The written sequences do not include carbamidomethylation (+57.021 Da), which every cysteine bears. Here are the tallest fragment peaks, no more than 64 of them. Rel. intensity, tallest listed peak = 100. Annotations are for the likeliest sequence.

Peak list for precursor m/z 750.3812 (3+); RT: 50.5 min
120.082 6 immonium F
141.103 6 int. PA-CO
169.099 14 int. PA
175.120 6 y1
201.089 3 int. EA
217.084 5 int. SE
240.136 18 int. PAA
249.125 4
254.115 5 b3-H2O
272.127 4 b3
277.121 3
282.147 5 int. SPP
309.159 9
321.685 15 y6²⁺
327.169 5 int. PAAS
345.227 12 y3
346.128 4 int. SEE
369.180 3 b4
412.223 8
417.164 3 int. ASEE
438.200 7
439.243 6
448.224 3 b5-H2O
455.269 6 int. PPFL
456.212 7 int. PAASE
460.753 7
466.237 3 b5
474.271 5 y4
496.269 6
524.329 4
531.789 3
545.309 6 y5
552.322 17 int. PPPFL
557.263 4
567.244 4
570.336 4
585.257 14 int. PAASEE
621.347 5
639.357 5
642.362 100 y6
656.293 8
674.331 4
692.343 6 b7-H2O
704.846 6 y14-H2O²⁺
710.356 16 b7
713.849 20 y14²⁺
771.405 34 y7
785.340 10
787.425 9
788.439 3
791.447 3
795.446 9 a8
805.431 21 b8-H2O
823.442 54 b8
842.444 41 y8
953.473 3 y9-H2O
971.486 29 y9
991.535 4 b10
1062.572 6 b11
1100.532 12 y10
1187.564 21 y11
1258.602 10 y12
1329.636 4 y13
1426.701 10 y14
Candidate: PSSPPPFLPAASEEAEPAEGLR - near certain
Formula: C100H153N25O34
Monoisotopic mass: 2248.1012 Da
Bond coverage: 17 of 21
Species: Homo sapiens
Observed mass: 2248.122 Da

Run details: The biological material was derived from Homo sapiens. Peptides were produced with trypsin as the protease. Acquired with HCD fragmentation.